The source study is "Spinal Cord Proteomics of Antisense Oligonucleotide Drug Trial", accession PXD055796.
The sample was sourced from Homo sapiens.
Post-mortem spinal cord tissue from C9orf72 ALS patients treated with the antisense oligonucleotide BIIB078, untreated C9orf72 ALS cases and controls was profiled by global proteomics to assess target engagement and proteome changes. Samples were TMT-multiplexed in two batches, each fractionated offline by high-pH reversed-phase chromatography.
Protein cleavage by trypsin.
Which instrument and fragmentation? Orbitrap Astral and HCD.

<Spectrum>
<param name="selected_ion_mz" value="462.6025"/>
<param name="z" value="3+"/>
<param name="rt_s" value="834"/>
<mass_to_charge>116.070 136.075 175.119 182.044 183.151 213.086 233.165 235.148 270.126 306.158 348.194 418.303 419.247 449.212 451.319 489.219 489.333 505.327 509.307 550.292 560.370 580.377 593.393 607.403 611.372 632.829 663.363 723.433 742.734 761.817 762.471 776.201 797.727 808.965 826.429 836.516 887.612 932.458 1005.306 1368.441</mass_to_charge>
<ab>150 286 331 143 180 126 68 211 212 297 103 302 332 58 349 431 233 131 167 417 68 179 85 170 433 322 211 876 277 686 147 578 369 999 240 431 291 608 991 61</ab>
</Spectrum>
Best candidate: (tmtpro)-LAAYLMLMR
ID confidence: firm, 99%
Precursor error: -2.8 ppm; Intensity explained: 26%; Protein: Apolipoprotein B-100 (APOB, P04114); Protein positions: 559-567; Residues the ladder does not order: L1-A2
Fragment ions: 723.433 (b(4)) | 836.516 (b(5)) | 419.247 (y(3)) | 175.119 (y(1)) | 306.158 (y(2)) | 136.075 (imm(Y)) | 826.429 (y(6)) | 489.333 (b(2)) | 663.363 (y(5)) | 560.370 (b(3))